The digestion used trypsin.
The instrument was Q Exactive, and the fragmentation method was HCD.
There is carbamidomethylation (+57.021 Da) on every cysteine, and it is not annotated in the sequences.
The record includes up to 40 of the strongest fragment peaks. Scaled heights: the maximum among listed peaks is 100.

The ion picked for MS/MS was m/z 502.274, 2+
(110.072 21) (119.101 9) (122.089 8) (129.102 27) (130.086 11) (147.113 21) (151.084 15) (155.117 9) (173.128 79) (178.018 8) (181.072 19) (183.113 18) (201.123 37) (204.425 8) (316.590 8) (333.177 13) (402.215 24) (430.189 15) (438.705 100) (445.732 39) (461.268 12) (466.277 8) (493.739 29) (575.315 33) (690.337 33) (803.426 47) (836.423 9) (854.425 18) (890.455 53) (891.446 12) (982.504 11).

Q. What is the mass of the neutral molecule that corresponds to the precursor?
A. By the relation M = (m/z − 1.00728) × 2, M is 1002.533 Da.

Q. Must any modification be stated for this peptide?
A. No, none to report.

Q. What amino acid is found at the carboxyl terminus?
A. Lysine, symbol K.

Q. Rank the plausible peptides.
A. LSLDNKGEK
Conf.: near certain

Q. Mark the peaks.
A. 147.113 [y_1] | 333.177 [y_3] | 461.268 [y_4] | 575.315 [y_5] | 690.337 [y_6] | 803.426 [y_7] | 402.215 [y_7++] | 890.455 [y_8] | 445.732 [y_8++] | 201.123 [b_2] | 129.102 [y_1-H2O] | 130.086 [y_1-NH3] | 183.113 [b_2-H2O] | 173.128 [a_2]